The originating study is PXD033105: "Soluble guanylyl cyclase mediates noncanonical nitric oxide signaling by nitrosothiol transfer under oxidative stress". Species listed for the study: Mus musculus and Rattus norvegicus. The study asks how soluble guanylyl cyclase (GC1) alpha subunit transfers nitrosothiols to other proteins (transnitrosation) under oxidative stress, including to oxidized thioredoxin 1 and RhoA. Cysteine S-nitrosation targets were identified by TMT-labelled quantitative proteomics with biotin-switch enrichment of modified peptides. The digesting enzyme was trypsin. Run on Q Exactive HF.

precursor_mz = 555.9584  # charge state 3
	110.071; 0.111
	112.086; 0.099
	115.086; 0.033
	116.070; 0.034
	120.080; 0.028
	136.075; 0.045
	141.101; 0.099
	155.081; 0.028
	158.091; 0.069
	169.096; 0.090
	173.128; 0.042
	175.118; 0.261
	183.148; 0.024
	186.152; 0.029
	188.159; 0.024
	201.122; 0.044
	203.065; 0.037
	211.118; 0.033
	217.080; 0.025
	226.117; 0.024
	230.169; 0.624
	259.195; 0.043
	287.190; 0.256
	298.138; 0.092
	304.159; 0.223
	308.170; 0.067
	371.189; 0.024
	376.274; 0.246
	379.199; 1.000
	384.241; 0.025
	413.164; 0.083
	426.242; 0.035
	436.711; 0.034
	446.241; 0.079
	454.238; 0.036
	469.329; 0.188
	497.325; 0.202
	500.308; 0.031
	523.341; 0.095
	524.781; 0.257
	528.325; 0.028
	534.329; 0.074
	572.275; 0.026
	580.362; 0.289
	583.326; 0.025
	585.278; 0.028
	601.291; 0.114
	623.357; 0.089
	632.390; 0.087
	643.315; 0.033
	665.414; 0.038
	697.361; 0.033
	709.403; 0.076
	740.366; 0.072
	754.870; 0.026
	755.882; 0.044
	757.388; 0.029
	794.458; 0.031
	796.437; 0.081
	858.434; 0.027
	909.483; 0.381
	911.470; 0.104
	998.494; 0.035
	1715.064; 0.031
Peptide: (+229.16)-GPLPAEDPAREER
Estimated probability: 99%
Competing matches: nothing close
Modified residues: a TMT 6/10/11-plex tag on the N-terminus
Elemental formula: C68[13C]4H117N20[15N]O24
Monoisotopic mass: 1664.8685 Da
Error: -9.1 ppm
Backbone bonds with an ion: 8 of 12
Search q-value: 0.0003
Interpreted peaks: 175.118 = y1, 304.159 = y2, 757.388 = y6, 379.199 = y6^2, 436.711 = y7^2, 585.278 = y10^2, 287.190 = b1, 384.241 = b2, 497.325 = b3, 665.414 = b5, 794.458 = b6, 909.483 = b7, 158.091 = y1-17, 572.275 = y4-17, 643.315 = y5-17, 740.366 = y6-17, 259.195 = a1, 469.329 = a3, 141.101 = int PA-28, 169.096 = int PA, 298.138 = int PAE, 413.164 = int PAED, 454.238 = int PARE, 112.086 = Imm-R-17, 230.169 = intact tag